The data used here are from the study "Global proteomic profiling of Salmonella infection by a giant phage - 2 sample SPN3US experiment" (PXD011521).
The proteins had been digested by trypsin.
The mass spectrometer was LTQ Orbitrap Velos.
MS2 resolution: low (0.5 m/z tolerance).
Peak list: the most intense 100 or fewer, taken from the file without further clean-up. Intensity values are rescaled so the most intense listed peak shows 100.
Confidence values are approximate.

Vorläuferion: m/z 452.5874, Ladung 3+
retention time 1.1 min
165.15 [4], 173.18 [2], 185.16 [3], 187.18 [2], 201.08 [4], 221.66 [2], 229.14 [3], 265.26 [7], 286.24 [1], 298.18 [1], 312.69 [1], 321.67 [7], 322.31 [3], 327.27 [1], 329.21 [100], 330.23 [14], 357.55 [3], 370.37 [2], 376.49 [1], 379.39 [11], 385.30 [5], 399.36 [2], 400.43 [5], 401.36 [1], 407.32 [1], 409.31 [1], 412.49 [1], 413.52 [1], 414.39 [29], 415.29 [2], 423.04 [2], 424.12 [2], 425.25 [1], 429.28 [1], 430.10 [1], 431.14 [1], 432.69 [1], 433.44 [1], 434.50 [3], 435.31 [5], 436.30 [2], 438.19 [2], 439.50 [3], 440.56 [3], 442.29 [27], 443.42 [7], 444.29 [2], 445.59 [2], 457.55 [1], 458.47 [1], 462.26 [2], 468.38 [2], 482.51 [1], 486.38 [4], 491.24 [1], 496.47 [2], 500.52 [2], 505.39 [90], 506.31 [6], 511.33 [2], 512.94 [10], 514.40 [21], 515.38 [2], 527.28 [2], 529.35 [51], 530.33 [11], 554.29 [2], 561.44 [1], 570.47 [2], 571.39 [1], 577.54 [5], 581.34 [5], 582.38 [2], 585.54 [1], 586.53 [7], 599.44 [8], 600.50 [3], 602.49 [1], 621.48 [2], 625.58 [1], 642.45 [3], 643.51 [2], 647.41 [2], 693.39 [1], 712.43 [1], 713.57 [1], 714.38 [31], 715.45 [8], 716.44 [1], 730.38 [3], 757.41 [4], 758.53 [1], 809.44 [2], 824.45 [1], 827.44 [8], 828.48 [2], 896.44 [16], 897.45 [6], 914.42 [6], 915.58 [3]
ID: LAAETIDISLPGR 99%
Mods: none; Formula: C59H102N16O20; Calculated mass: 1354.7456 Da; Precursor mass error: -3.9 ppm; Bond coverage: 7 of 12; Order not shown by the fragments: L1-A2, A3-E4, T5-I6, P11-R13
Ions assigned: y3^2 (165.15) | b2 (185.16) | y4^2 (221.66) | y5^2 (265.26) | y6^2 (321.67) | y3 (329.21) | y7^2 (379.39) | b4 (385.30) | b8^2 (414.39) | y4 (442.29) | y4 isotope (443.42) | b10-H2O^2 (505.39) | b10^2 (514.40) | y5 (529.35) | y5 isotope (530.33) | b6-H2O (581.34) | b6-H2O isotope (582.38) | y11^2 (586.53) | b6 (599.44) | b6 isotope (600.50) | y6 (642.45) | y6 isotope (643.51) | b7 (714.38) | b7 isotope (715.45) | y7 (757.41) | y7 isotope (758.53) | b8 (827.44) | b8 isotope (828.48) | b9-H2O (896.44) | b9-H2O isotope (897.45) | b9 (914.42) | b9 isotope (915.58)